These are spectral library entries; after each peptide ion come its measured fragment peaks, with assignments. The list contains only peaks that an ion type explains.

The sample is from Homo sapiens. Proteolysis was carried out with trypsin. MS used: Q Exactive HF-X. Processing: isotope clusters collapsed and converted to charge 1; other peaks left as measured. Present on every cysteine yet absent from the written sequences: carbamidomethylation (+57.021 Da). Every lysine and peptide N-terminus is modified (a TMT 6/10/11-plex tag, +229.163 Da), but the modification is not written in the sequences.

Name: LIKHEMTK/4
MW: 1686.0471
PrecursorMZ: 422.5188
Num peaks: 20
102.055 131 imm. E
104.053 33 imm. M
110.071 859 imm. H
230.170 527 whole tag
233.095 27 MT internal
267.109 28 HE internal
315.259 44 a1
343.254 129 b1
376.276 410 y1
456.337 72 b2
477.323 384 y2
597.357 52 b6-NH3++
608.364 157 y3
737.407 52 y4
785.601 226 a3
813.596 999 b3
922.660 430 a4
950.655 465 b4
1051.703 85 a5
1079.696 177 b5
Reliability: very strong

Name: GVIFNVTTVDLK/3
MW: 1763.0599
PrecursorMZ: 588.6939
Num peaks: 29
120.081 333 imm. F
173.128 129 VT-CO internal
175.108 31 TT-CO internal
183.113 28 VT-H2O internal
185.092 117 TT-H2O internal
201.123 62 VT internal
203.103 37 TT internal
230.170 278 whole tag
262.119 151 FN internal
287.191 44 b1
358.265 83 a2
376.276 505 y1
386.260 339 b2
471.349 74 a3
489.359 565 y2
499.344 749 b3
604.387 585 y3
618.418 52 a4
646.412 510 b4
703.455 188 y4
732.462 93 a5
760.455 999 b5
804.505 157 y5
831.529 47 a6
859.524 143 b6
905.550 91 y6
942.561 25 b7-H2O
943.547 47 b7-NH3
1043.608 57 b8-H2O
Reliability: very strong